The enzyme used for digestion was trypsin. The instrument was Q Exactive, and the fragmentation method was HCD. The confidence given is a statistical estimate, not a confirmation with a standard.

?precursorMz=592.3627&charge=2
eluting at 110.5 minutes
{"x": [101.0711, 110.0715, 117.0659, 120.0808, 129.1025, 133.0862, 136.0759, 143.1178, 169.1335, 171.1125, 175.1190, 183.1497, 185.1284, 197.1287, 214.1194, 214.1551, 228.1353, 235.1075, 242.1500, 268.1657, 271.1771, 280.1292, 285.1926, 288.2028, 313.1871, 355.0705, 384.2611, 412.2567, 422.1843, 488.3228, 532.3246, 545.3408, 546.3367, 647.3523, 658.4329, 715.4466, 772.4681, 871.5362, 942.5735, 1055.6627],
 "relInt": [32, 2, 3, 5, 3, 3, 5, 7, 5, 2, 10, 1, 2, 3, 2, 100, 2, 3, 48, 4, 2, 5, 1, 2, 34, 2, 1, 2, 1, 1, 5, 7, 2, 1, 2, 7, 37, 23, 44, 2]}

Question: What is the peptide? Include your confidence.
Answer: [Carbamidomethyl]-ALAVGGLGSIIR (prob. 0.85)

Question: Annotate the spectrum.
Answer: y1 +R (175.1190); y2 +I (288.2028); y4 +SI (488.3228); y5 +G (545.3408); y7 +GL (715.4466); y8 +G (772.4681); y9 +V (871.5362); y10 +A (942.5735); y11 +L (1055.6627); b2 +[Carbamidomethyl]-AL (242.1500); b3 +A (313.1871); b4 +V (412.2567); y2-NH3 (271.1771); y3-NH3 (384.2611); a1 (101.0711); a2 (214.1551); a3 (285.1926); internal-AV-CO (143.1178); internal-AV (171.1125); internal-LA (185.1284); internal-VGG (214.1194); internal-AVG (228.1353)

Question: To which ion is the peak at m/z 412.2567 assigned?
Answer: That's b4 at m/z 412.2567, in other words the first 4 residues (ALAV), charge 1+.

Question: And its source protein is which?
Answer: Actin-related protein 2/3 complex subunit 5-like protein (ARPC5L, Q9BPX5), residues 134 to 145.